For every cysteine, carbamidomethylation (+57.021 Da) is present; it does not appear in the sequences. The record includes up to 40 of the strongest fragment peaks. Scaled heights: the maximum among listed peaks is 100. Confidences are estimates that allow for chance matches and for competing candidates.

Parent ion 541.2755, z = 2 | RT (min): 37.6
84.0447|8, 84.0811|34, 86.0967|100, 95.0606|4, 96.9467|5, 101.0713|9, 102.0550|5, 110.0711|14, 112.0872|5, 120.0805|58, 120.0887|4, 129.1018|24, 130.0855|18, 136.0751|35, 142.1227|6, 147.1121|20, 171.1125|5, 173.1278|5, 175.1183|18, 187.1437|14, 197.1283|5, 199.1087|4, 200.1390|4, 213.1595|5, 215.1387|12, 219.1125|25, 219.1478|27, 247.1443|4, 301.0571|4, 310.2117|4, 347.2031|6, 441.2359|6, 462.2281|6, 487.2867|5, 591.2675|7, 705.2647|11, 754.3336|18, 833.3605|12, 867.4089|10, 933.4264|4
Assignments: 175.1183 is y(1); 347.2031 is y(3); 462.2281 is y(4); 591.2675 is y(5); 754.3336 is y(6); 867.4089 is y(7); 215.1387 is b(2); 197.1283 is b(2)-H2O; 310.2117 is b(3)-H2O; 187.1437 is a(2); 84.0447 is immonium E-H2O; 86.0967 is immonium L/I; 102.0550 is immonium E; 112.0872 is immonium R-NH3; 136.0751 is immonium Y
Peptide: LTIYEDATR
Assignment confidence: 99%
PTMs: none | Formula: C47H76N12O17 | Calculated monoisotopic mass: 1080.5451 Da | Error: -8.0 ppm | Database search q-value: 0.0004 | Protein: Radical SAM core domain-containing protein (NITMOv2_1687, A0A0K2GBX0) | Position in protein: 27-35 | Residues whose order the peaks leave open: L1-T2, A7-T8

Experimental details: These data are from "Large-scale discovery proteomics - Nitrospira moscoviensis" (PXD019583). Organism: Nitrospira moscoviensis. Sample conditions: run type: fraction series; strain: M-1; genome: NZ_CP011801.1; material: cells; medium: NOB mineral salts medium with nitrite; setting: membrane bioreactor, steady state; extract: soluble protein fraction, high pH reversed-phase fractionated; fraction: high pH fraction 3. Enzyme used for proteolysis: trypsin. Instrument used: Q Exactive.